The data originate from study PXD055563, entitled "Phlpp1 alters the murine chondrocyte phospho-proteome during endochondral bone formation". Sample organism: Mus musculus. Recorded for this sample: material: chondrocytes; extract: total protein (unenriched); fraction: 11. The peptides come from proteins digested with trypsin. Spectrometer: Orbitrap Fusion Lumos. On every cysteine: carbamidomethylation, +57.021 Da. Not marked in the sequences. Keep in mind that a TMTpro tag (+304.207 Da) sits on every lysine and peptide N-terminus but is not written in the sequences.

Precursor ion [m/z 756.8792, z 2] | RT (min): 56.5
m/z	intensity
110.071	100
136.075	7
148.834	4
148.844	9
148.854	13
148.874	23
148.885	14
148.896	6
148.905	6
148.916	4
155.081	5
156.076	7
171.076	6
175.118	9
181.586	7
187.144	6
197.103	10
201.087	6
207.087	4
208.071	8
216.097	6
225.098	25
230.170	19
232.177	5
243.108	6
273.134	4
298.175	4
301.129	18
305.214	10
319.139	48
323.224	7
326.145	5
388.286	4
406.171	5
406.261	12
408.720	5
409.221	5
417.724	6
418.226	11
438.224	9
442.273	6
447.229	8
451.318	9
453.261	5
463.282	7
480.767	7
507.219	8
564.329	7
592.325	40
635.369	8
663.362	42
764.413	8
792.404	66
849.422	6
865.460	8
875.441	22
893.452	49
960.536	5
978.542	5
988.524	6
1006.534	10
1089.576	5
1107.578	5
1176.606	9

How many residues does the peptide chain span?
Residues: 11.

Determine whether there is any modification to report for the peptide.
No.

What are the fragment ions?
  319.139 y2 +HY
  406.171 y3 +S
  507.219 y4 +T
  406.261 b1 +T
  463.282 b2 +G
  592.325 b3 +E
  663.362 b4 +A
  792.404 b5 +E
  893.452 b6 +T
  1006.534 b7 +I
  1107.578 b8 +T
  301.129 y2-H2O
  875.441 b6-H2O
  988.524 b7-H2O
  1089.576 b8-H2O
  1176.606 b9-H2O
  564.329 a3
  635.369 a4
  764.413 a5
  865.460 a6
  978.542 a7
  197.103 internal SH-CO
  201.087 internal EA
  207.087 internal SH-H2O
  225.098 internal SH
  326.145 internal TSH
  110.071 Imm-H
  136.075 Imm-Y
  305.214 whole tag

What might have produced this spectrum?
TGEAETITSHY
Assignment confidence: 99%

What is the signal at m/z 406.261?
The identity of the m/z 406.261 peak is b1: the first residue (T), charge 1+.